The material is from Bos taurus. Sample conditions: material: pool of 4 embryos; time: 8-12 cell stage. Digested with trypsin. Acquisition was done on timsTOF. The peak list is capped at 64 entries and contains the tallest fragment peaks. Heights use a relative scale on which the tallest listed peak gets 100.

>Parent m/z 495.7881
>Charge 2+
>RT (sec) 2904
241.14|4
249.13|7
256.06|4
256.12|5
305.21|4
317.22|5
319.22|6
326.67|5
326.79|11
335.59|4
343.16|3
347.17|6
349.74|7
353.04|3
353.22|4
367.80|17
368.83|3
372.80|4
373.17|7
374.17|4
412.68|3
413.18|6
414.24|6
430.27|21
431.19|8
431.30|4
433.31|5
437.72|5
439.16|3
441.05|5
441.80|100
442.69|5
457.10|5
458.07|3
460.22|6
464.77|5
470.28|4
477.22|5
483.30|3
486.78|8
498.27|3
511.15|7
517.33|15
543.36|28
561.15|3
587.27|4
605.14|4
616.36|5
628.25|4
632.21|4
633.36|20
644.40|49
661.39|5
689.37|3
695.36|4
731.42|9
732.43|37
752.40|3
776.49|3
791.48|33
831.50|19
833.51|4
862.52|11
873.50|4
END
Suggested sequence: QAFTLVGVR (almost certain, 99%)
Chemical formula: C45H75N13O12
Calculated monoisotopic mass: 989.5658 Da
Precursor error: -4.2 ppm
Source protein: Unconventional myosin-Vb (MYO5B, A0A3Q1MKF2)
Organism: Bos taurus
Measured neutral mass: 989.562 Da
Fragment ions:
y(6)+: 644.40
y(7)+: 791.48
y(5)+: 543.36
y(4)+: 430.27
y(8)+: 862.52
b(4)-NH3+: 431.19
prec-H2O++: 486.78
b(3)+: 347.17